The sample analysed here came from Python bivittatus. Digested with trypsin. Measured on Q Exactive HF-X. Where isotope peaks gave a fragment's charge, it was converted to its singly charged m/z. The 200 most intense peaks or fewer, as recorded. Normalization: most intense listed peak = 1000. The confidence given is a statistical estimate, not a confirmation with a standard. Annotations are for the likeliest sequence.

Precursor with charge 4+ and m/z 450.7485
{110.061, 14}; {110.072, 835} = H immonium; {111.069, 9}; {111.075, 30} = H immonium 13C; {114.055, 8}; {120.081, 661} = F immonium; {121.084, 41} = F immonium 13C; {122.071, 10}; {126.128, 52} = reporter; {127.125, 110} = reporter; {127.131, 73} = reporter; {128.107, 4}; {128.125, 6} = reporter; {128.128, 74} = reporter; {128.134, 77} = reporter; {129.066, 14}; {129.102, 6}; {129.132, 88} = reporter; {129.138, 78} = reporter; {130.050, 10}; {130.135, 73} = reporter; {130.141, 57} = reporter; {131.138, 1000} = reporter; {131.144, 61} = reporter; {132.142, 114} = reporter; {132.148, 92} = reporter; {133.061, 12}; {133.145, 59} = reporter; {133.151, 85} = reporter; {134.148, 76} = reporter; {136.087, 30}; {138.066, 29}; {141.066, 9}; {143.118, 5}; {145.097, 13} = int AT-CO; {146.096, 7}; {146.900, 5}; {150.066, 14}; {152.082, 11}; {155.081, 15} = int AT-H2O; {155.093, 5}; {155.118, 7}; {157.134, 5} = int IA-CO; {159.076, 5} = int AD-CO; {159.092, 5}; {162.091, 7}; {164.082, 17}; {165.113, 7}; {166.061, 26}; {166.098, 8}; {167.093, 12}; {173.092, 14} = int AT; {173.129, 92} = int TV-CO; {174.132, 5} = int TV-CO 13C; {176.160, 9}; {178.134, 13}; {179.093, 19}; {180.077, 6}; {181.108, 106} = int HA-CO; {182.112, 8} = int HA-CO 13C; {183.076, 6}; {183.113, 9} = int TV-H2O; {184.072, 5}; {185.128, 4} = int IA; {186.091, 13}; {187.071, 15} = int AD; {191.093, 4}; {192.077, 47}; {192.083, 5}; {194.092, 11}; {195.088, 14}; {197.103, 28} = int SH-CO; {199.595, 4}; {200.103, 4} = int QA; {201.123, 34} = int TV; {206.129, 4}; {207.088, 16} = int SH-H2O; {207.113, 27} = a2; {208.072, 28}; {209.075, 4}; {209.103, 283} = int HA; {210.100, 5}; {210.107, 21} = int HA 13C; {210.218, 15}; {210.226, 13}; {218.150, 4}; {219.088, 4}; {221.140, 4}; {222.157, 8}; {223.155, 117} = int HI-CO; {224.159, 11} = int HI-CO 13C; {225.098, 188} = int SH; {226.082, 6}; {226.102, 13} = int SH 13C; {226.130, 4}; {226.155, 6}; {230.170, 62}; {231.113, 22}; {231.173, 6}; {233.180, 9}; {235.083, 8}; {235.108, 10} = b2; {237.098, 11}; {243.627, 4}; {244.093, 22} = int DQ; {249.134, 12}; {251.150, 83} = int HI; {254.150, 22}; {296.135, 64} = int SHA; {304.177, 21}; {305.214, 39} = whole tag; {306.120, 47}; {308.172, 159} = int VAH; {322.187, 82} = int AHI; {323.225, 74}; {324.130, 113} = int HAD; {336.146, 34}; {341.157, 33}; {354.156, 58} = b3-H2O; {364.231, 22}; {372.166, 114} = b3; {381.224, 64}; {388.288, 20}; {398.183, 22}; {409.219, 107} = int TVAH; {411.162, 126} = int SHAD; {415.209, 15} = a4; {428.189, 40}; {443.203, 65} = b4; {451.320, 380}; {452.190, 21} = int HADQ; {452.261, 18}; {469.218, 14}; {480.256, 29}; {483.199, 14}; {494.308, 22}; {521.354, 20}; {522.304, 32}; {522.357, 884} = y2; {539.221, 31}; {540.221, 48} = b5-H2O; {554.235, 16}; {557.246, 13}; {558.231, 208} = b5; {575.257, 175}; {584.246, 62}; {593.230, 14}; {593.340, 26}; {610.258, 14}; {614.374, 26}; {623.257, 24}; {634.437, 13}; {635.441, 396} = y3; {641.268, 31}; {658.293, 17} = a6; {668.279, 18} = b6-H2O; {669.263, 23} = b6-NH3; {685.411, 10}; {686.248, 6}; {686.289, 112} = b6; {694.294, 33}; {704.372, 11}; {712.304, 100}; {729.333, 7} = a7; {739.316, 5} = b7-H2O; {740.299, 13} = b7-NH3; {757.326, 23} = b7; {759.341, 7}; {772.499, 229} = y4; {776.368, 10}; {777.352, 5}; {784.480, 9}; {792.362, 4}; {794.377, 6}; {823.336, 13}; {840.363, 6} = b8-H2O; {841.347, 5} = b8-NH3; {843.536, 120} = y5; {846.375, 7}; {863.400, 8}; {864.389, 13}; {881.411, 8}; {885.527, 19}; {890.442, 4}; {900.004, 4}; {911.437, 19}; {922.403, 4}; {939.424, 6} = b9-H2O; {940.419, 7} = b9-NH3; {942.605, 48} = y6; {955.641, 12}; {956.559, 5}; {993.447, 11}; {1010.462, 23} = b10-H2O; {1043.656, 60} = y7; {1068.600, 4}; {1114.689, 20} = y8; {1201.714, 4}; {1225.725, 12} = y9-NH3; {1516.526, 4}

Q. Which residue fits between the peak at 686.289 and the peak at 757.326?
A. Difference 71.037, in line with alanine (A) (residue mass 71.037).

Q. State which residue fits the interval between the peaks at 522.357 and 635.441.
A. Observed difference: 113.084. Matching residue: leucine or isoleucine (L/I). Residue mass: 113.084.

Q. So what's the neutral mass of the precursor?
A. By the relation M = (m/z − 1.00728) × 4, M is 1798.965 Da.

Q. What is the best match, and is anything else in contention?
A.
1) FSHADQATVAHIAK(tmtpro) (confidence 99%)

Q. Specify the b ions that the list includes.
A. b2, b3, b4, b5, b6 and b7.

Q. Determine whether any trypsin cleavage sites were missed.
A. No missed cleavages.